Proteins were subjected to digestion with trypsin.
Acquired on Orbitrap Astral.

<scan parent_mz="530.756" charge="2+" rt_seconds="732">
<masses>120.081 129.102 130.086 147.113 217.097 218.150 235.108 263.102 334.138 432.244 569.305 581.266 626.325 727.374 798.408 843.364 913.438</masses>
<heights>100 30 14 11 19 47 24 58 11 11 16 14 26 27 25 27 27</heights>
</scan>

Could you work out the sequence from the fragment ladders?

The uncharged mass of the precursor at m/z 530.756 (2+) is 1059.497 Da.

y ions read from the C-terminal end; the starting point is water plus a proton (19.018):
y1 147.113: +128.095 = K
y2 218.150: +71.037 = A
y4 432.244: +214.094 = maybe D + V; order not shown
y5 569.305: +137.061 = H
y6 626.325: +57.020 = G
y7 727.374: +101.049 = T
y8 798.408: +71.034 = A
y9 913.438: +115.030 = D
Spacing between the final y ion and MH+: 147.07 = F

The b series is read from the N-terminus and starts from a proton (1.007):
b2 263.102: +262.095 = maybe D + F, or M + M; order not shown
b3 334.138: +71.036 = A
b ion 843.364: +509.226 = a gap that this step does not resolve
The last b ion falls 199.13 short of MH+ minus water, which corresponds to maybe A + K; order not shown

Sequence with mass gaps: FDATGH[214.094 Da]AK.

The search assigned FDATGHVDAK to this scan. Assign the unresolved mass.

VD accounts for the 214.094 gap (calc. 214.095).
The whole peptide comes to 1059.499 Da, against 1059.497 measured.

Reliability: 0.99
Peak annotations: Imm-F at 120.081; b2 at 263.102; y2 at 218.150; y1-H2O at 129.102; y7 at 727.374; b8 at 843.364; y9 at 913.438; y6 at 626.325; y8 at 798.408; a2 at 235.108; y5 at 569.305; y1-NH3 at 130.086; y1 at 147.113; y4 at 432.244; b3 at 334.138